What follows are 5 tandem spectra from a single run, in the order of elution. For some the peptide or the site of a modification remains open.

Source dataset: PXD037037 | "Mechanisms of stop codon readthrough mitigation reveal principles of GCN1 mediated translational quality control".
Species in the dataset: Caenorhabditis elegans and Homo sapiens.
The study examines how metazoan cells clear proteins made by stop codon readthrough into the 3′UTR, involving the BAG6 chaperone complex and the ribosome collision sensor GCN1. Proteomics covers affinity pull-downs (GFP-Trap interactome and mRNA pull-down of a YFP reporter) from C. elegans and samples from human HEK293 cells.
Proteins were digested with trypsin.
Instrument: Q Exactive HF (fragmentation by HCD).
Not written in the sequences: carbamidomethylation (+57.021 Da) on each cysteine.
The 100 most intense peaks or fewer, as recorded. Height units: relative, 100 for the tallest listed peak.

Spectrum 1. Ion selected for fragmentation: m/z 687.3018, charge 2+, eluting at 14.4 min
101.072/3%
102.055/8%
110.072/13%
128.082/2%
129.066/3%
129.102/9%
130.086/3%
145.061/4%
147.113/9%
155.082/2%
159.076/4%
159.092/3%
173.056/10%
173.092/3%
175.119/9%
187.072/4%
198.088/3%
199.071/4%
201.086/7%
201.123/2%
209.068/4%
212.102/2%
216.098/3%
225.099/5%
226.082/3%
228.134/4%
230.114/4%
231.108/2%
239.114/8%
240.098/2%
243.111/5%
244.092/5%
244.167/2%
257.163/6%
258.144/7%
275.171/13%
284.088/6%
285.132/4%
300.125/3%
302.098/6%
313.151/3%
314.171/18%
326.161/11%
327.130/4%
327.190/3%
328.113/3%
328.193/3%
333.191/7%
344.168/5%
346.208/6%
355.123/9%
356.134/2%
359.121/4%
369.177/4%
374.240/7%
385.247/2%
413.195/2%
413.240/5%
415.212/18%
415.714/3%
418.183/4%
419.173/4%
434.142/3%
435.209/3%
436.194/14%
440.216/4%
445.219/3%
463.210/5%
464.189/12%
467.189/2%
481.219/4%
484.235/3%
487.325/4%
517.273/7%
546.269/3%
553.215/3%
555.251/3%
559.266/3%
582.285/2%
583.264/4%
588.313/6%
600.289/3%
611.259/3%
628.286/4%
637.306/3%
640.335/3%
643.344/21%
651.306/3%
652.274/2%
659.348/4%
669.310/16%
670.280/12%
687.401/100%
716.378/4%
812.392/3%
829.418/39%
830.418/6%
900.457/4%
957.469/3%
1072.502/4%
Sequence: DGEDGAP[+15.9949]GAAGNAGAK (0.75)
Fragment ions:
mz,ion
147.113,y1
275.171,y3
346.208,y4
517.273,y6
588.313,y7
659.348,y8
829.418,y10
415.212,y10^2+
900.457,y11
957.469,y12
1072.502,y13
173.056,b2
302.098,b3
129.102,y1-H2O
130.086,y1-NH3
201.123,y2-NH3
257.163,y3-H2O
258.144,y3-NH3
812.392,y10-NH3
284.088,b3-H2O
145.061,a2
243.111,AGN internal
244.092,DGA internal
313.151,AP[+15.9949]GA internal
359.121,GEDG internal
102.055,imm. E
415.714,y10^2+ isotope
830.418,y10 isotope

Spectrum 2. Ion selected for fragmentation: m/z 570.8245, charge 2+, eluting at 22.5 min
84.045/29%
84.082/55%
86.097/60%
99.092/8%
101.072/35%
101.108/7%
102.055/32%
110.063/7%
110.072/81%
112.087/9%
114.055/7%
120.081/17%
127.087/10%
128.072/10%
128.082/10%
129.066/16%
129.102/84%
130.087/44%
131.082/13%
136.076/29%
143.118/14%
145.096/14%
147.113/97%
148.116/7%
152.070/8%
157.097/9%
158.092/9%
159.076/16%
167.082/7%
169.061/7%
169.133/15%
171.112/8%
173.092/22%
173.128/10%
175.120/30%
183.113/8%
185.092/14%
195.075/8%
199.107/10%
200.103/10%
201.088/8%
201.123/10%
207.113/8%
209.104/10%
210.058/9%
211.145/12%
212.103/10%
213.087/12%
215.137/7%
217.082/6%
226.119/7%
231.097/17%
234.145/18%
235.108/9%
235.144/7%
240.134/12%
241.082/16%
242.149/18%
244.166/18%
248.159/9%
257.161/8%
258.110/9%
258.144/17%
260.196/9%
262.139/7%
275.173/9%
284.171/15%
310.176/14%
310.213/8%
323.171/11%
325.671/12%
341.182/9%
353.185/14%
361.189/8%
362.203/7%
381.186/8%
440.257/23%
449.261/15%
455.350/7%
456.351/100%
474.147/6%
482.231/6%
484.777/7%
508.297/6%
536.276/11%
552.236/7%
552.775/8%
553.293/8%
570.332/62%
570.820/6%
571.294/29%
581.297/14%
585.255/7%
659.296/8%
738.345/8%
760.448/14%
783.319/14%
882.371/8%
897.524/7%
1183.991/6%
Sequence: TAAHTVVVGASK (0.99)
Modifications: none
Precursor mass error: +4.0 ppm
Fragment ions:
mz,ion
147.113,y1
234.145,y2
362.203,y4
760.448,y8
897.524,y9
449.261,y9^2+
484.777,y10^2+
173.092,b2
381.186,b4
482.231,b5
581.297,b6
129.102,y1-H2O
130.087,y1-NH3
440.257,y9-H2O^2+
226.119,b3-H2O
145.096,a2
570.820,p^2+
84.082,imm. K-NH3
101.108,imm. K
110.072,imm. H
148.116,y1 isotope

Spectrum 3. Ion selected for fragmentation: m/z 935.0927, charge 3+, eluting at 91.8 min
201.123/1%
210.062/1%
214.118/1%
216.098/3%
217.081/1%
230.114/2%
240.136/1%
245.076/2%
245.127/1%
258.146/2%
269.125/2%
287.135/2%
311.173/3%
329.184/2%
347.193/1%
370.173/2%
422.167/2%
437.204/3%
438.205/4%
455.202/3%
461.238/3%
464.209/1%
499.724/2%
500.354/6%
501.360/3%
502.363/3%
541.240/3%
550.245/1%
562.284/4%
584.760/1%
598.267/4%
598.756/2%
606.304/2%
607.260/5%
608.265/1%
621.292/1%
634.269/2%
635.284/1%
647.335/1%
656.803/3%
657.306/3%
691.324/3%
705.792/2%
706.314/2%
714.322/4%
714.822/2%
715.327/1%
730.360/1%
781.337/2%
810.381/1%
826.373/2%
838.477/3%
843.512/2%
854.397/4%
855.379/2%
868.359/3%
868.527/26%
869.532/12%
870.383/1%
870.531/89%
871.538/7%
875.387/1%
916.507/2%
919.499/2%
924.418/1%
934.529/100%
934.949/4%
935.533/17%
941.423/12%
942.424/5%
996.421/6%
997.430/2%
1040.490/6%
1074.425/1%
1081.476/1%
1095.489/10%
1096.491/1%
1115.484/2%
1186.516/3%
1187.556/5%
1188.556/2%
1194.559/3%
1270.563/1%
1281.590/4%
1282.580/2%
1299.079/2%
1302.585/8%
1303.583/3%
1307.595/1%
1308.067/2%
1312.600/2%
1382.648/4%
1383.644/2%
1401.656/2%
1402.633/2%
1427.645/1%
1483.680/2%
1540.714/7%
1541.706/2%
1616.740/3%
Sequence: STPPREGCQ[+0.9840]TATNVDFVSYETNAEK via the M+1 peak (0.90)
Modifications: deamidation on Q9
Fragment ions:
mz,ion
347.193,y3
461.238,y4
562.284,y5
691.324,y6
854.397,y7
941.423,y8
1040.490,y9
1187.556,y10
1302.585,y11
1401.656,y12
1616.740,y14
1307.595,y23^2+
1115.484,b10
1186.516,b11
329.184,y3-H2O
1299.079,y23-NH3^2+
868.359,b8-NH3
996.421,b9-H2O
584.760,b11-H2O^2+
635.284,b12-H2O^2+
258.146,a3
269.125,ATN-H2O internal
287.135,ATN internal
942.424,y8 isotope
997.430,b9-H2O isotope
1188.556,y10 isotope
1303.583,y11 isotope

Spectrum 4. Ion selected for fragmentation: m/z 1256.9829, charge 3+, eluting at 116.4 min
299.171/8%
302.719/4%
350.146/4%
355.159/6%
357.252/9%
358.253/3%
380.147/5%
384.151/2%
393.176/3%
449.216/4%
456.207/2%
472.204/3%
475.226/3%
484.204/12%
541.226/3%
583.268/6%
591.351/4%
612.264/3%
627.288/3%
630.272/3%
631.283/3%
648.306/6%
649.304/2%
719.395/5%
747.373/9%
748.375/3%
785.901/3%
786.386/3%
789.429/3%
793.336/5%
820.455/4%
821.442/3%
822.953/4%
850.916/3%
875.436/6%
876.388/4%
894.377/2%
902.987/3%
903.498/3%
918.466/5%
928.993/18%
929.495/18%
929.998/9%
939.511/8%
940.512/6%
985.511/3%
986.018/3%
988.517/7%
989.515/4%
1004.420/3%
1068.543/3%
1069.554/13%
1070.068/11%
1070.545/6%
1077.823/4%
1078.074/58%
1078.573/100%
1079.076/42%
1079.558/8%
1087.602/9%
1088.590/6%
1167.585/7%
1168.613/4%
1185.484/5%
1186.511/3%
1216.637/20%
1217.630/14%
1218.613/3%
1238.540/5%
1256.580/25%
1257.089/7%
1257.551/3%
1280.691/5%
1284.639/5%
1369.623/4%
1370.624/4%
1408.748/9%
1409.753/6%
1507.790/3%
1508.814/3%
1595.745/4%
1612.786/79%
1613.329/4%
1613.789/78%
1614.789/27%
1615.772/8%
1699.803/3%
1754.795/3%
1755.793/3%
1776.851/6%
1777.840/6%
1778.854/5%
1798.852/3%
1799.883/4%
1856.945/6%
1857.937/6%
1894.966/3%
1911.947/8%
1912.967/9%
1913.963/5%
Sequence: IM[+15.9949]LPYDPRGQN[+0.9840]GPRNALPDHVQIVEPQEEVLPK via the M+2 peak (0.20); or IM[+15.9949]LPYDPRGQNGPRN[+0.9840]ALPDHVQIVEPQEEVLPK via the M+2 peak (0.10)
Fragment ions (top candidate):
mz,ion
357.252,y3
939.511,y8
1068.543,y9
1280.691,y11
1408.748,y12
822.953,y14^2+
1856.945,y16
928.993,y16^2+
1078.074,y19^2+
1218.613,y32^3+
1612.786,b14
1069.554,y19-NH3^2+
1595.745,b14-NH3
299.171,NAL internal
350.146,PDH internal
355.159,EPQ internal
449.216,PDHV internal
484.204,EPQE internal
583.268,PQEEV internal
358.253,y3 isotope
929.495,y16^2+ isotope
929.998,y16^2+ 2nd isotope
940.512,y8 isotope
1078.573,y19^2+ isotope
1079.076,y19^2+ 2nd isotope
1409.753,y12 isotope
1613.789,b14 isotope
1614.789,b14 2nd isotope
1857.937,y16 isotope

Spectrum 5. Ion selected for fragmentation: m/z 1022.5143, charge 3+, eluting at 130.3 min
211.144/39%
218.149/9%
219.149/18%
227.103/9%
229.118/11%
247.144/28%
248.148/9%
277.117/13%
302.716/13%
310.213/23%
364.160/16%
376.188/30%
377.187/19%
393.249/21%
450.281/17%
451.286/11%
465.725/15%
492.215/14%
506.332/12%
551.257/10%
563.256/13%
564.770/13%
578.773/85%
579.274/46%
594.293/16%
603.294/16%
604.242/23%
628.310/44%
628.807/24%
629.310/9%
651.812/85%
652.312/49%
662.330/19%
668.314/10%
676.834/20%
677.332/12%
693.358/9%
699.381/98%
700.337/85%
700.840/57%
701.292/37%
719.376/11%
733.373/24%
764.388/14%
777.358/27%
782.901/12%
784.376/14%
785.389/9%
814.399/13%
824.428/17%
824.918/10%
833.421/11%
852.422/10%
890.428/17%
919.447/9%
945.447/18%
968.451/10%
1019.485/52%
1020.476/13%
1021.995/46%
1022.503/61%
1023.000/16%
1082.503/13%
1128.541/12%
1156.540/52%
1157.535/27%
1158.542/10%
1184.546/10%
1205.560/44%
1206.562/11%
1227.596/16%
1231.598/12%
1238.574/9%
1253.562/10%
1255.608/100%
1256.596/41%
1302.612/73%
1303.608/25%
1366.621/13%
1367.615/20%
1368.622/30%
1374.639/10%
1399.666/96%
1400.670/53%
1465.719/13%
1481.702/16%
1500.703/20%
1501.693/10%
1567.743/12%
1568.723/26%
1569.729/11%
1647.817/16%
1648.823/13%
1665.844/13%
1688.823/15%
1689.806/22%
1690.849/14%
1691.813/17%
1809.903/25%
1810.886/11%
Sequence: PEHQAVDIEHVPIVTPPPYMDPANAQAK via the M+1 peak (0.99)
Modifications: none
Fragment ions:
mz,ion
218.149,y2
699.381,y7
814.399,y8
945.447,y9
1205.560,y11
603.294,y11^2+
1302.612,y12
651.812,y12^2+
1399.666,y13
700.337,y13^2+
1500.703,y14
1809.903,y17
227.103,b2
364.160,b3
492.215,b4
563.256,b5
662.330,b6
777.358,b7
890.428,b8
1019.485,b9
1156.540,b10
578.773,b10^2+
1255.608,b11
628.310,b11^2+
676.834,b12^2+
1465.719,b13
733.373,b13^2+
782.901,b14^2+
1665.844,b15
833.421,b15^2+
1238.574,b11-NH3
668.314,b12-NH3^2+
1647.817,b15-H2O
824.428,b15-H2O^2+
824.918,b15-NH3^2+
1128.541,a10
211.144,PI internal
229.118,DI internal
310.213,VPI internal
604.242,PPYMD internal
701.292,PPPYMD internal
579.274,b10^2+ isotope
628.807,b11^2+ isotope
629.310,b11^2+ 2nd isotope
652.312,y12^2+ isotope
677.332,b12^2+ isotope
700.840,y13^2+ isotope
1157.535,b10 isotope
1158.542,b10 2nd isotope
1206.562,y11 isotope
1303.608,y12 isotope
1400.670,y13 isotope
1501.693,y14 isotope
1648.823,b15-H2O isotope